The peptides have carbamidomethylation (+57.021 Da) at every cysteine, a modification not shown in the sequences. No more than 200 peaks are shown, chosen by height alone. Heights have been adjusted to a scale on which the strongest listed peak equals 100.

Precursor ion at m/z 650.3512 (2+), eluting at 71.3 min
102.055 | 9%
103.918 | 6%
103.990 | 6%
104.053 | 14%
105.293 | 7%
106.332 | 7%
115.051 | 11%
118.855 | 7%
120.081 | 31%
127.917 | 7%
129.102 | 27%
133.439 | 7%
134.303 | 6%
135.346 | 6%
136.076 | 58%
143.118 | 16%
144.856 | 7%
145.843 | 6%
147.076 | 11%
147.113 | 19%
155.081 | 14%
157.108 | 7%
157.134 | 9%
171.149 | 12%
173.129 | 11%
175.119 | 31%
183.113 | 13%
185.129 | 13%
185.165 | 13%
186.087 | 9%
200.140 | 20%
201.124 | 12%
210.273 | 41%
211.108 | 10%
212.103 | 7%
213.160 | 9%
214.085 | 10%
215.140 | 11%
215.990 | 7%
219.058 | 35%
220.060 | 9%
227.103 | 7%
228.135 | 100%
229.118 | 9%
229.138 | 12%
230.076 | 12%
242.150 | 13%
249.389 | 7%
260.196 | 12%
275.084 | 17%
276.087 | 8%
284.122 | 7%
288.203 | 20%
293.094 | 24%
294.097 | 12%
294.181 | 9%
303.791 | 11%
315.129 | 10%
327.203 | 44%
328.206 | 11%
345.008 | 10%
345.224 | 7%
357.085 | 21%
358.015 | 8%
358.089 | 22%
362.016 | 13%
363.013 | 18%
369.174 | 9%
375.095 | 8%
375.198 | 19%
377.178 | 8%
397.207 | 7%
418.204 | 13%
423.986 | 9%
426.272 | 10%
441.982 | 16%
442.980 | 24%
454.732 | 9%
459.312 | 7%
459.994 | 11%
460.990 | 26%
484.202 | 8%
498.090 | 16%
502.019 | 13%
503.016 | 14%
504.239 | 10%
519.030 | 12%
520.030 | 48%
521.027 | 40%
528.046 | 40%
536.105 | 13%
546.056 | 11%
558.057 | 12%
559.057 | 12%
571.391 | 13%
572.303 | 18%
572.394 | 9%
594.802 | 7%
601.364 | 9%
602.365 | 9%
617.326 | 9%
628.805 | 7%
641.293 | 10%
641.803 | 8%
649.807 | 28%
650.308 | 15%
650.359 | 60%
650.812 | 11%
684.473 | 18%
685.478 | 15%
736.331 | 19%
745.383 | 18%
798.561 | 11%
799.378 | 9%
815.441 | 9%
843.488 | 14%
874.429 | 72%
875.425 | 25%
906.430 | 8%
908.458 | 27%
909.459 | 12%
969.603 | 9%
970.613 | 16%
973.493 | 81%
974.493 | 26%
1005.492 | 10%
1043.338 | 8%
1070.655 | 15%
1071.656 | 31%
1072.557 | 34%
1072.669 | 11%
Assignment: NLVDLQLENNK (confidence 0.99)
Mass error: +3.7 ppm | Explained intensity: 21% | Cleavages seen: 7 of 10 | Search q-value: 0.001 | Protein match: Coiled-coil domain-containing protein 78-like (LOC116290942, A0A6P8HMQ9) | Neutral mass: 1298.688 Da
Peak labels:
102.055	immonium E
129.102	y(1)-H2O
147.113	y(1)
200.140	a(2)
211.108	b(2)-NH3
228.135	b(2)
229.138	b(2) M+1
327.203	b(3)
328.206	b(3) M+1
375.198	y(3)
504.239	y(4)
617.326	y(5)
745.383	y(6)
973.493	y(8)
974.493	y(8) M+1
1072.557	y(9)

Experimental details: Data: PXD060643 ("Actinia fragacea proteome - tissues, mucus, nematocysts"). The sample was obtained from Actinia fragacea. Sample conditions: extract: SDT buffer protein extract, trypsin digest. Digested with trypsin. Recorded with HCD fragmentation (instrument: Q Exactive HF).